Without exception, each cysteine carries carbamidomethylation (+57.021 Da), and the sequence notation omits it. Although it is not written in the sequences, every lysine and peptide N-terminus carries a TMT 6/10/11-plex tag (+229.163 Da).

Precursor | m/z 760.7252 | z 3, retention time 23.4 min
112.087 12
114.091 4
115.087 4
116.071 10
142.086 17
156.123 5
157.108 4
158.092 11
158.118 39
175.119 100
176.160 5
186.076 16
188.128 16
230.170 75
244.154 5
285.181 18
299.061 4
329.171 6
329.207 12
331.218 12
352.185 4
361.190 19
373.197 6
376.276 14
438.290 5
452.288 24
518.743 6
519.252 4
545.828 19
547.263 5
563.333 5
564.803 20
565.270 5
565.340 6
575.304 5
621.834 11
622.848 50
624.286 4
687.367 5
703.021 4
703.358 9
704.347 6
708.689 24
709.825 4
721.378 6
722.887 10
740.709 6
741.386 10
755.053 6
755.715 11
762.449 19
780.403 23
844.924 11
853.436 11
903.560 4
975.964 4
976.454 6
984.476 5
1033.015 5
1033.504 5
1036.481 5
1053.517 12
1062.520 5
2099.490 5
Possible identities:
  TQSKPEDEADEW[Trp->Kynurenin]ARR: favoured, 65%
  none of these: outside chance, 35%
Measured neutral mass: 2279.154 Da
What each peak is:
ion	m/z
y1	175.119
cleaved tag	230.170
b7^2	622.848
b4^2	452.288
b10^2	780.403
y5^2	361.190
b1	331.218
Imm-R-NH3	112.087
b11^2	844.924
y1-NH3	158.092
b9^2	722.887
y5-H2O	703.358
b6^2	565.340
y5-NH3	704.347
y5	721.378
precursor-NH3^3	755.053
y8^2	518.743
y8	1036.481
b8^2	687.367
y4-NH3	575.304
internal EW[Trp->Kynurenin]AR	547.263
y5-H2O^2	352.185
b4	903.560
y1-H2O	157.108

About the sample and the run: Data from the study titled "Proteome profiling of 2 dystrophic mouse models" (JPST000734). The sample under study is from Mus musculus. Sample details: strain: C57BL/6 background; material: tibialis anterior muscle; health: mixed: healthy and Duchenne muscular dystrophy models; multiplexed genotypes: wild type, mdx, mdx52 (3 mice each); fraction: IEF fraction 55. Proteins were proteolysed with trypsin. Instrument: Q Exactive; fragmentation: HCD.